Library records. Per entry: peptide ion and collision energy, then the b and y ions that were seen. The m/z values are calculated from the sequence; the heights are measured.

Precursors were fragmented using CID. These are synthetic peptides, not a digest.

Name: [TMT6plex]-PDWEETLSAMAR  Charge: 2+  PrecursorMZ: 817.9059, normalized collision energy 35
    375.202		1 [y7²⁺]
    377.197		5 [y3]
    442.250		79 [b2]
    448.234		2 [y4]
    504.245		1 [y9²⁺]
    535.266		5 [y5]
    628.329		13 [b3]
    648.350		4 [y6]
    749.397		22 [y7]
    757.372		30 [b4]
    878.440		22 [y8]
    886.414		18 [b5]
    987.462		8 [b6]
    1007.483		17 [y9]
    1100.546		8 [b7]
    1187.578		8 [b8]
    1193.562		100 [y10]
    1258.615		13 [b9]
    1308.589		5 [y11]
    1389.656		7 [b10]
    1460.693		13 [b11]

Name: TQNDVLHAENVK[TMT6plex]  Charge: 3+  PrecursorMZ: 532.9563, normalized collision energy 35
    230.114		13 [b2]
    344.156		2 [b3]
    376.276		16 [y1]
    404.701		1 [b7²⁺]
    440.220		2 [b8²⁺]
    459.183		2 [b4]
    463.766		4 [y6²⁺]
    475.344		5 [y2]
    504.741		8 [b9²⁺]
    520.309		9 [y7²⁺]
    558.252		2 [b5]
    561.762		4 [b10²⁺]
    569.843		8 [y8²⁺]
    589.387		8 [y3]
    611.297		5 [b11²⁺]
    627.356		12 [y9²⁺]
    671.336		1 [b6]
    684.378		100 [y10²⁺]
    718.430		2 [y4]
    748.407		1 [y11²⁺]
    789.467		2 [y5]

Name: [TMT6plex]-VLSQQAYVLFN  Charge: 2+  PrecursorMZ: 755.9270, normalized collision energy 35
    280.129		5 [y2]
    329.239		5 [b1]
    393.213		18 [y3]
    442.323		9 [b2]
    492.282		9 [y4]
    529.355		5 [b3]
    655.345		14 [y5]
    657.413		9 [b4]
    726.382		5 [y6]
    785.472		5 [b5]
    856.509		27 [b6]
    1019.572		55 [b7]
    1118.641		100 [b8]
    1231.725		18 [b9]

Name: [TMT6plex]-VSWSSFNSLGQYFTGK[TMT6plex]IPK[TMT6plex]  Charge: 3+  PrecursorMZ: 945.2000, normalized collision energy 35
    329.239		8 [b1]
    376.276		25 [y1]
    416.271		9 [b2]
    472.339		8 [y4²⁺]
    473.328		39 [y2]
    500.850		6 [y5²⁺]
    551.373		5 [y6²⁺]
    586.413		13 [y3]
    602.350		9 [b3]
    624.908		12 [y7²⁺]
    689.382		12 [b4]
    706.439		8 [y8²⁺]
    770.469		8 [y9²⁺]
    776.414		12 [b5]
    798.979		17 [y10²⁺]
    855.521		27 [y11²⁺]
    899.037		19 [y12²⁺]
    923.482		100 [b6]
    956.059		6 [y13²⁺]
    1000.692		14 [y5]
    1029.593		12 [y14²⁺]
    1037.525		9 [b7]
    1073.109		9 [y15²⁺]
    1101.740		13 [y6]
    1116.625		14 [y16²⁺]
    1124.557		70 [b8]
    1181.136		47 [b17²⁺]
    1209.665		9 [y17²⁺]
    1229.662		5 [b18²⁺]
    1237.641		8 [b9]
    1248.808		10 [y7]
    1253.181		26 [y18²⁺]
    1294.663		6 [b10]
    1411.871		5 [y8]
    1422.721		6 [b11]
    1585.785		3 [b12]
    1596.951		3 [y10]
    1732.853		9 [b13]

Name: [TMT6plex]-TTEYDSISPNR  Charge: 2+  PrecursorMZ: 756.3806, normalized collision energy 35
    331.218		4 [b1]
    386.215		5 [y3]
    432.266		3 [b2]
    473.247		6 [y4]
    561.308		13 [b3]
    586.331		3 [y5]
    673.363		100 [y6]
    724.371		8 [b4]
    788.390		4 [y7]
    839.398		99 [b5]
    926.430		8 [b6]
    951.453		16 [y8]
    1039.515		11 [b7]
    1080.496		5 [y9]
    1126.547		21 [b8]
    1181.543		13 [y10]
    1337.642		6 [b10]

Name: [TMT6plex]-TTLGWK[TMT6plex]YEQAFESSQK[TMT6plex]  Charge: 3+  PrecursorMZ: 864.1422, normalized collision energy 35
    296.187		1 [y3²⁺]
    331.218		10 [b1]
    376.276		38 [y1]
    404.224		3 [y5²⁺]
    432.266		11 [b2]
    477.758		4 [y6²⁺]
    504.334		10 [y2]
    513.277		4 [y7²⁺]
    545.350		18 [b3]
    573.358		33 [b6²⁺]
    577.306		4 [y8²⁺]
    591.366		18 [y3]
    602.371		13 [b4]
    641.827		9 [y9²⁺]
    654.889		19 [b7²⁺]
    678.398		57 [y4]
    719.411		94 [b8²⁺]
    723.359		2 [y10²⁺]
    783.440		88 [b9²⁺]
    788.450		9 [b5]
    807.441		37 [y5]
    818.959		100 [b10²⁺]
    892.493		47 [b11²⁺]
    901.988		18 [y11²⁺]
    954.509		39 [y6]
    957.014		52 [b12²⁺]
    995.028		10 [y12²⁺]
    1000.530		17 [b13²⁺]
    1023.538		24 [y13²⁺]
    1025.547		36 [y7]
    1044.046		12 [b14²⁺]
    1080.080		34 [y14²⁺]
    1108.075		19 [b15²⁺]
    1130.604		36 [y15²⁺]
    1145.708		4 [b6]
    1153.605		23 [y8]
    1282.648		14 [y9]
    1308.772		3 [b7]
    1437.814		3 [b8]
    1445.711		8 [y10]
    1565.873		1 [b9]
    1636.910		3 [b10]

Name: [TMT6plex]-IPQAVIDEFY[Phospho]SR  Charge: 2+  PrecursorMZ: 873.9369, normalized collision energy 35
    343.254		42 [b1]
    505.181		3 [y3]
    568.366		6 [b3]
    639.403		7 [b4]
    652.249		12 [y4]
    702.813		12 [y11²⁺]
    738.471		12 [b5]
    781.292		8 [y5]
    851.555		13 [b6]
    896.319		12 [y6]
    966.582		35 [b7]
    1009.403		14 [y7]
    1095.625		10 [b8]
    1108.471		8 [y8]
    1179.508		10 [y9]
    1242.693		4 [b9]
    1307.567		10 [y10]
    1404.620		100 [y11]
    1485.723		1 [b10]
    1572.755		1 [b11]